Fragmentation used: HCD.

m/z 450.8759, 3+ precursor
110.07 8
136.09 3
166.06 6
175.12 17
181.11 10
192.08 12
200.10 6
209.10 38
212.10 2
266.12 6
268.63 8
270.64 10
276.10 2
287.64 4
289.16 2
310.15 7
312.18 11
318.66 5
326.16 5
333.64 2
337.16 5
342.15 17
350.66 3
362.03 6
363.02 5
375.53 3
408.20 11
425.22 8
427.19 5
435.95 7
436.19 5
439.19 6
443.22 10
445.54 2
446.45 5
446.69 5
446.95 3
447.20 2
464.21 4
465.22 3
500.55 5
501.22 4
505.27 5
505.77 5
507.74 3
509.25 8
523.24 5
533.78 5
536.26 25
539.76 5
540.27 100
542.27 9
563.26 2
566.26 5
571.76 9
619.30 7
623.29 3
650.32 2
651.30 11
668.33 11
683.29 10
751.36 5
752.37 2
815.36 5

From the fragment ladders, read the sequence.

Since the precursor at m/z 450.8759 has charge 3+, its neutral mass is 1349.606 Da.

y ions: C-terminus first, starting mass water plus a proton (19.018):
y1 175.12: +156.10 = R
y2 312.18: +137.06 = H
y3 443.22: +131.04 = M
y4 540.27: +97.05 = P
y5 668.33: +128.06 = Q
y6 815.36: +147.03 = M(+15.99)
The gap from the last y ion to the whole peptide (MH+) is 535.25, which corresponds to unidentified residues

b ladder from the N-terminus, baseline proton = 1.007:
b2 209.10: +208.09 = a gap, perhaps A + H
b3 266.12: +57.02 = G
b4 337.16: +71.04 = A
b5 408.20: +71.04 = A
b6 536.26: +128.06 = Q
b7 683.29: +147.03 = M(+15.99)

Sequence with mass gaps: <208.09>GAAQM[Oxidation]QPMHR.

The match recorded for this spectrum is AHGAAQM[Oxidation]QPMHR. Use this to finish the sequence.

AH accounts for the 208.09 gap (calc. 208.096).
Total: 1349.608 Da calculated, 1349.606 Da from the precursor.

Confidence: 99%
Interpreted peaks:
110.07: imm(H)
175.12: y1+
181.11: a2+
200.10: int AQ
209.10: b2+
266.12: b3+
268.63: b6++
270.64: y4++
276.10: int QM[Oxidation]
312.18: y2+
326.16: y5-NH3++
333.64: b7-NH3++
337.16: b4+
342.15: b7++
408.20: b5+
427.19: y11+++
443.22: y3+
507.74: y8++
523.24: y4-NH3+
536.26: b6+
539.76: y10-CH4SO++
540.27: y4+
571.76: y10++
619.30: b7-CH4SO+
651.30: y5-NH3+
668.33: y5+
683.29: b7+
751.36: y6-CH4SO+
815.36: y6+